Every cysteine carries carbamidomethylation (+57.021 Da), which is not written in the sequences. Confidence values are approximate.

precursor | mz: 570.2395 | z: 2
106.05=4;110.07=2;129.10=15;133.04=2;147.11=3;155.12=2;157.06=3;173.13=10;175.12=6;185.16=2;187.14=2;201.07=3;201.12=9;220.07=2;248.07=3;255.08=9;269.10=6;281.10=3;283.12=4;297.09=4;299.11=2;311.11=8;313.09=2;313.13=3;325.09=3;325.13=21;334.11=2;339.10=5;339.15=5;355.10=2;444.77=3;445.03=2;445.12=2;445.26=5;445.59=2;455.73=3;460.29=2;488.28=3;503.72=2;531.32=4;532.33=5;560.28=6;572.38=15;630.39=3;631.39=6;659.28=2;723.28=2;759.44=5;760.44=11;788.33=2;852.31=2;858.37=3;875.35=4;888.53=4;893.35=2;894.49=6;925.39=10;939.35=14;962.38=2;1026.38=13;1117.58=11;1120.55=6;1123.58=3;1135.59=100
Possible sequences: no peptide assigned

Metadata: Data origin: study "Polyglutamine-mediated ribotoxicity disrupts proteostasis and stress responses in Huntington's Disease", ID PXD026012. The study covers Homo sapiens and Mus musculus. Recorded for this sample: method: HCD, Orbitrap MS/MS peak list (MaxQuant). Digestion enzyme: trypsin. These are deconvoluted peaks, so an ion of higher charge, the precursor included, can appear at its 1+ m/z.